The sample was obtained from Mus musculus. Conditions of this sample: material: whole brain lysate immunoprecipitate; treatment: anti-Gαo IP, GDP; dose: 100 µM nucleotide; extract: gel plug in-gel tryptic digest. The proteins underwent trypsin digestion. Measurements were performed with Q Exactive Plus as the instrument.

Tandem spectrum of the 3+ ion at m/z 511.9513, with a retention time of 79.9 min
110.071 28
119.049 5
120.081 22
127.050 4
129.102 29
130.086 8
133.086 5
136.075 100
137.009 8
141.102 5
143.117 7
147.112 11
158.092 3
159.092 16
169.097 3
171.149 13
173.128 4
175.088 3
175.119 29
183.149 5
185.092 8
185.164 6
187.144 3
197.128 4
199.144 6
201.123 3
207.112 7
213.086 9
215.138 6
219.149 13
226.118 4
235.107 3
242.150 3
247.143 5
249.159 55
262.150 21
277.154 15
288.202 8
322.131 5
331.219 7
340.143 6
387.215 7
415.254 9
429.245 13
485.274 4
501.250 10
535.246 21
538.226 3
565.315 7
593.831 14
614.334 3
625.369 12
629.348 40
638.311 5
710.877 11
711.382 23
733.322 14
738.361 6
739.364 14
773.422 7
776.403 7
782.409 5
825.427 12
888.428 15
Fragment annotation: {"175.119": "y1 +R", "331.219": "y2 +R", "773.422": "y6", "387.215": "y6++", "565.315": "y9++ +LKD", "593.831": "y10++ +G", "629.348": "y11++ +A", "710.877": "y12++ +Y", "277.154": "b2 +LY", "158.092": "y1-NH3", "429.245": "b8-NH3++", "249.159": "a2", "207.112": "internal YA-CO", "235.107": "internal YA", "242.150": "internal AGL", "136.075": "imm. Y"}
Match: LYAGLKDLAEERR - 99%
Modified residues: none
Molecular formula: C67H112N20O21
Intensity explained: 42%
Bonds covered: 7 of 12
Source protein: Spectrin beta chain, non-erythrocytic 1 (Sptbn1, Q62261)
Species: Mus musculus
Measured neutral mass: 1532.832 Da
Residues the ladder does not order: L5-D7, L8-E11